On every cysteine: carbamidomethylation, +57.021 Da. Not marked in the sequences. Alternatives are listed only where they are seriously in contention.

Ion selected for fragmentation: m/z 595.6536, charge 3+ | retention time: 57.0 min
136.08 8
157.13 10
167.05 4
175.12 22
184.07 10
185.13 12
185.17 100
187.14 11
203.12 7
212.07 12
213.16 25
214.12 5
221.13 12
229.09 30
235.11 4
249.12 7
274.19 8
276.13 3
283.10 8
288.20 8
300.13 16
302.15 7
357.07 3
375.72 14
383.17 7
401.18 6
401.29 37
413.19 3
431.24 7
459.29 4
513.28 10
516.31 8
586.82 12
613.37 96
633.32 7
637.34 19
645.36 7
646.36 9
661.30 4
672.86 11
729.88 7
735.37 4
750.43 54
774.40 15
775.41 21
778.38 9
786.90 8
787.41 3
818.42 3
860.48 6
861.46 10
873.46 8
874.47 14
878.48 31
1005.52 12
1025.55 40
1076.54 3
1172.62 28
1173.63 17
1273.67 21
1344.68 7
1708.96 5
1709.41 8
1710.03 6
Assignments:
  175.12 y1+ +R
  288.20 y2+ +I
  401.29 y3+ +L
  516.31 y4+ +D
  613.37 y5+ +P
  750.43 y6+ +H
  375.72 y6++
  878.48 y7+ +Q
  1025.55 y8+ +F
  513.28 y8++
  1172.62 y9+ +F
  586.82 y9++
  1273.67 y10+ +T
  637.34 y10++
  672.86 y11++ +A
  729.88 y12++ +N
  786.90 y13++ +N
  213.16 b2+ +LV
  860.48 y7-H2O+
  861.46 y7-NH3+
  431.24 y7-NH3++
  778.38 y13-NH3++
  185.17 a2+
  214.12 internal VN
  221.13 internal TF-CO
  229.09 internal NN
  249.12 internal TF
  276.13 internal FQ
  300.13 internal NNA
  401.18 internal NNAT
  413.19 internal FQH
Peptide matches: {"LVNNATFFQHPDLIR": 0.99}
Modified residues: none | Elemental formula: C82H125N23O22 | Theoretical neutral mass: 1783.9370 Da | Precursor error: +1.1 ppm | Explained intensity: 71% | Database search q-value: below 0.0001 | Species: Drosophila melanogaster | Measured neutral mass: 1783.939 Da | Order not fixed by the main ion series: L1-V2

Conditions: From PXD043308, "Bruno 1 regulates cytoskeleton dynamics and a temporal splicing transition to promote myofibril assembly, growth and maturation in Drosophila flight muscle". Biological source: Drosophila melanogaster. Sample details: material: flight muscle. Proteolysis: trypsin. The spectra come from Q Exactive HF, and fragmentation was by HCD.